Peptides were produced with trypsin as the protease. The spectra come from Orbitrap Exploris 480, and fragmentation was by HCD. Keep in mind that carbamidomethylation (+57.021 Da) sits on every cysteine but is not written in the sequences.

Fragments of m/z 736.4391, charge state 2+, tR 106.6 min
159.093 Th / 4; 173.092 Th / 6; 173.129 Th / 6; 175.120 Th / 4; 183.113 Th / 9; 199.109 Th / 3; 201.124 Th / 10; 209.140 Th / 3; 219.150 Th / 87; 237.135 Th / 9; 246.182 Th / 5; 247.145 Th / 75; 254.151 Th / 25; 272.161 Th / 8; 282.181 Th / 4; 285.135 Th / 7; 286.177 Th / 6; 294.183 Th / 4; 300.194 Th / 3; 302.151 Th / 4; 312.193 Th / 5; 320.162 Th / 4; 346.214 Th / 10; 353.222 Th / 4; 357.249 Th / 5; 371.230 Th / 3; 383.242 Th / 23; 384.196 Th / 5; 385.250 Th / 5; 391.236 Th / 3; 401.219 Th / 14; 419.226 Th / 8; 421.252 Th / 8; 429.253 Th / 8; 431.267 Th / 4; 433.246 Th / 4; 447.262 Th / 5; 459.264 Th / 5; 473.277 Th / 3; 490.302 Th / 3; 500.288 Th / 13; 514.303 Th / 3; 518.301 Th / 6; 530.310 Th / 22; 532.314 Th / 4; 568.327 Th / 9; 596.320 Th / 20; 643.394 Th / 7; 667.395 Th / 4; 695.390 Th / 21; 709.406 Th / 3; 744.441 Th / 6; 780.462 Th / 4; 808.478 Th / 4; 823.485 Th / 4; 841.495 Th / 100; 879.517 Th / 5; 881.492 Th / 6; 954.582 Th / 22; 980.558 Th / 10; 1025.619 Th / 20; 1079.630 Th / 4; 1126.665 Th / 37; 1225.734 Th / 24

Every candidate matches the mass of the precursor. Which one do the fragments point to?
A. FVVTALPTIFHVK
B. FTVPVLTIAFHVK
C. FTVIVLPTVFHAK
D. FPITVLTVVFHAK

A fits best.

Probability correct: 99%
Interpreted peaks: 173.092 int. TA, 173.129 int. VT-CO, 183.113 int. VT-H2O, 199.109 int. PT, 201.124 int. VT, 209.140 int. HV-CO, 219.150 a2, 237.135 int. HV, 246.182 y2, 247.145 b2, 254.151 int. VTA-H2O, 272.161 int. VTA, 282.181 int. ALP, 285.135 int. FH, 286.177 int. TAL, 294.183 int. LPT-H2O, 300.194 int. VVT, 312.193 int. LPT, 346.214 b3, 371.230 int. VVTA, 383.242 y3, 421.252 y7^2+, 429.253 b4-H2O, 447.262 b4, 459.264 int. PTIF, 490.302 a5, 500.288 b5-H2O, 518.301 b5, 530.310 y4, 596.320 int. PTIFH, 643.394 y5, 695.390 int. PTIFHV, 744.441 y6, 823.485 y7-H2O, 841.495 y7, 954.582 y8, 1025.619 y9, 1126.665 y10, 1225.734 y11